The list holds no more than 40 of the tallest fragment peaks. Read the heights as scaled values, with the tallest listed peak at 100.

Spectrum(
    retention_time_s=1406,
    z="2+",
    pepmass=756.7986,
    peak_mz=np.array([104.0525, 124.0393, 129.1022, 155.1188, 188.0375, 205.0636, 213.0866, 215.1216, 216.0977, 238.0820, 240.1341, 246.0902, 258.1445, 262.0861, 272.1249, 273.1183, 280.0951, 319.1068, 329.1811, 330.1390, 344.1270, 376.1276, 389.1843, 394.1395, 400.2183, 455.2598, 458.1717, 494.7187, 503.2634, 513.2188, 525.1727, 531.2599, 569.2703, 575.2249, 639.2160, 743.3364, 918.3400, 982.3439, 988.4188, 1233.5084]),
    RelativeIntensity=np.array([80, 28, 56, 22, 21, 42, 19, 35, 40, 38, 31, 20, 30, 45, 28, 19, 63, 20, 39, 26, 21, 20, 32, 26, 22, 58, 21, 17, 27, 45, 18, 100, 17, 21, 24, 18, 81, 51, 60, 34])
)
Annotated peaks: [(104.0525, "M immonium"), (205.0636, "int(GM[Oxidation])"), (213.0866, "int(PD)"), (216.0977, "y3-CH4SO"), (240.1341, "b2-H2O"), (246.0902, "int(MGG)"), (258.1445, "b2"), (262.0861, "y3-H2O"), (272.1249, "int(EAA)"), (273.1183, "y4-CH4SO"), (280.0951, "y3"), (319.1068, "y4-H2O"), (329.1811, "b3"), (330.1390, "y5-CH4SO"), (344.1270, "int(MPD)"), (394.1395, "y5"), (400.2183, "b4"), (458.1717, "int(PDMGG)"), (494.7187, "b10++"), (503.2634, "a5"), (525.1727, "y6"), (531.2599, "b5"), (575.2249, "y8-CH4SO"), (639.2160, "y8"), (743.3364, "b7"), (918.3400, "y11-CH4SO"), (982.3439, "y11"), (988.4188, "b10"), (1233.5084, "b13")]
Best hit: KEAAMPDMGGMGGM[Oxidation]GG
Probability: 0.99
Calculated monoisotopic mass: 1511.5877 Da; Mass error: -3.3 ppm; Explained intensity: 74%; Bond coverage: 9 of 15; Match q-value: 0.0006; Protein's organism: Vibrio anguillarum; Neutral mass: 1511.583 Da; Termini: one end was not made by the enzyme; Residues the ladder does not order: K1-E2, P6-D7, M14-G16

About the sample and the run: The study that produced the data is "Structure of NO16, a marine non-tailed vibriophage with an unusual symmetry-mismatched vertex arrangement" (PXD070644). The study covers Vibrio anguillarum and Elsinorevirus NO16. Cleaved with trypsin. How were the spectra acquired? On Orbitrap Exploris 240, using HCD.